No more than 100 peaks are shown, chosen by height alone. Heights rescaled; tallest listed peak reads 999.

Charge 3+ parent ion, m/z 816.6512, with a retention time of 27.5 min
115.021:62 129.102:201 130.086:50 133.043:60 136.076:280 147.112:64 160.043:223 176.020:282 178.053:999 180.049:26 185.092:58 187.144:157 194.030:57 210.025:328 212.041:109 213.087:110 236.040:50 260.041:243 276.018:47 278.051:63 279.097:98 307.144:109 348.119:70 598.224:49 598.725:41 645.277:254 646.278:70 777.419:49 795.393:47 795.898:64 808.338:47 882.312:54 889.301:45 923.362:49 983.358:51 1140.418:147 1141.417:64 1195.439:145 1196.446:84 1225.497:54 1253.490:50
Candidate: (+57.02)-RC(+57.02)DGVYDC(+57.02)GLPDTTDEDDC(+57.02)K (0.35); other (0.65)
Neutral mass: 2446.932 Da
Peak labels: 129.102 -> y1-H2O; 130.086 -> y1-NH3; 133.043 -> imm(C(cam)); 136.076 -> imm(Y); 147.112 -> y1; 307.144 -> y2; 598.224 -> y10++; 598.725 -> y10++ iso1; 645.277 -> b5; 646.278 -> b5 iso1; 808.338 -> b6; 882.312 -> y7; 923.362 -> b7; 983.358 -> y8; 1140.418 -> b9; 1141.417 -> b9 iso1; 1195.439 -> y10; 1196.446 -> y10 iso1; 1253.490 -> b10

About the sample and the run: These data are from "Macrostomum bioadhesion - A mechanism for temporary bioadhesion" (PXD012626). The material is from Macrostomum lignano. Sample details: strain: DV1; material: adhesive footprints. Enzymatic digestion was performed using trypsin. Which instrument and fragmentation? Q Exactive and HCD.